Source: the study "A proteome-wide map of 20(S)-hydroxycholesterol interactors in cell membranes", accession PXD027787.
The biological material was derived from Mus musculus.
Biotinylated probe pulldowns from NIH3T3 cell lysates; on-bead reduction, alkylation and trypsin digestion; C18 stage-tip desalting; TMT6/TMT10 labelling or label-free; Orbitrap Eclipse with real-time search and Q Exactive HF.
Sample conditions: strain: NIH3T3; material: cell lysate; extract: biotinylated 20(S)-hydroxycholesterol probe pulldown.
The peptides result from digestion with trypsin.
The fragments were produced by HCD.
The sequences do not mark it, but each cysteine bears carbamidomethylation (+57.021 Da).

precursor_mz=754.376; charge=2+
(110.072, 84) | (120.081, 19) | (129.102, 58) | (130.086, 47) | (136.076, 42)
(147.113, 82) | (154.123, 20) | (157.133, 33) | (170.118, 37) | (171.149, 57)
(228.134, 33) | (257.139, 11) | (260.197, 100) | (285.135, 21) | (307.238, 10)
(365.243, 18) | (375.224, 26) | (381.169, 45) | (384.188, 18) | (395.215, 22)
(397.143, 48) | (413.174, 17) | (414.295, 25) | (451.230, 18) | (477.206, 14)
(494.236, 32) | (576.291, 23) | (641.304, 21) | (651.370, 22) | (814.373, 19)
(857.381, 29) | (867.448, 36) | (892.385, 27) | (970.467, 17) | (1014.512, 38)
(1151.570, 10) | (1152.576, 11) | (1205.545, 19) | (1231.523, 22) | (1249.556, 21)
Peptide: [+43.0058]-ALEHFTDLYDIK
Confidence: medium
Precursor neutral mass: 1506.737 Da
Peaks accounted for:
y2: 260.197
immonium H: 110.072
y1: 147.113
y1-H2O: 129.102
y1-NH3: 130.086
immonium Y: 136.076
y8: 1014.512
y7: 867.448
b2: 228.134
b4: 494.236
b7: 857.381
y3: 375.224
y9++: 576.291
y5: 651.370
int(HF): 285.135
b5: 641.304
immonium F: 120.081
b8: 970.467
y9 13C: 1152.576
int(HF-CO): 257.139
y9: 1151.570